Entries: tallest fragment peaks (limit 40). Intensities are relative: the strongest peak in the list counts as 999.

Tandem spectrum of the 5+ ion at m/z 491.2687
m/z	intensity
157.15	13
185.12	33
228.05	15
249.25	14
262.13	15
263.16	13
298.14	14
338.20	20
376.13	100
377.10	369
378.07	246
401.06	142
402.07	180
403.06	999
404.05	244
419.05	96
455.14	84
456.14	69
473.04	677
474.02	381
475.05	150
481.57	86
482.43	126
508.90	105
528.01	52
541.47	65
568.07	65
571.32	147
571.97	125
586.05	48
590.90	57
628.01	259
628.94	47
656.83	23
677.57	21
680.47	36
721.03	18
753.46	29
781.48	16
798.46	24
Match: IALQDKEITSVLSNLHE[+57.0215]SNKR (0.30); or IALQDKEITSVLSNLH[+57.0215]ESNKR (0.25); or IALQDKEITSVLSNLHESNK[+57.0215]R (0.15); or another sequence or form (0.30)
The fragments leave the site open.
Observed mass: 2451.307 Da
What each peak is (top candidate):
185.12 b2
419.05 y10^3
528.01 y8^2
571.32 y9^2
590.90 b11-H2O^2
628.01 y10^2
677.57 y11^2
798.46 b7

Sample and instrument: Organism: Saccharomyces cerevisiae. The sample: material: Snf2-GFP affinity purification; extract: GFP nanobody pull-down, in-gel trypsin digest. The proteins underwent trypsin digestion. What were the spectra measured on? Orbitrap Fusion. Fragment masses are of low resolution, good to about 0.5 m/z.